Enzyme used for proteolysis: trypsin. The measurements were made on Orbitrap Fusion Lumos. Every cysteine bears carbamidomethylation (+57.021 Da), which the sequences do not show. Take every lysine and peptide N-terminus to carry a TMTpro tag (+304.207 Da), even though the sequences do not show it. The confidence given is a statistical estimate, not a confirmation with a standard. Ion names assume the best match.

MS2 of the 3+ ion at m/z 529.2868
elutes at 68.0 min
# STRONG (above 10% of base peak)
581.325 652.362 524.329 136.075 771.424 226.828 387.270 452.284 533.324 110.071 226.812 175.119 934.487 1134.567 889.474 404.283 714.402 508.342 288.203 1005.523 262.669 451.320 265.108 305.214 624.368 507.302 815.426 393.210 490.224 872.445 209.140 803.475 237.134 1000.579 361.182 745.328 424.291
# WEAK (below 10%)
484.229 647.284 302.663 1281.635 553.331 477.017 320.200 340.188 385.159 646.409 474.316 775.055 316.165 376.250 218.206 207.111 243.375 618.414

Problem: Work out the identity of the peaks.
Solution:
581.325,b2
652.362,b3
524.329,y4
136.075,imm Y
771.424,y6
387.270,y3
452.284,b1
110.071,imm H
175.119,y1
934.487,y7
1134.567,y9
714.402,y5
288.203,y2
1005.523,y8
262.669,y4²⁺
305.214,cleaved tag
624.368,a3
507.302,y4-NH3
815.426,b4
872.445,b5
209.140,int. HV-CO
237.134,int. HV
424.291,a1
484.229,int. GW[Trp->Kynurenin]HV
553.331,a2
385.159,int. GW[Trp->Kynurenin]H

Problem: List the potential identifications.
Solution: {"FEAYGW[Trp->Kynurenin]HVIR": "90%"}

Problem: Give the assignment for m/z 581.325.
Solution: The ion b2 accounts for m/z 581.325: the first 2 residues (FE), charge 1+.

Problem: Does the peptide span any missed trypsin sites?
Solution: No, none.

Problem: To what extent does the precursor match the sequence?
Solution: Referenced to the computed m/z of 529.2864, the error is +0.8 ppm.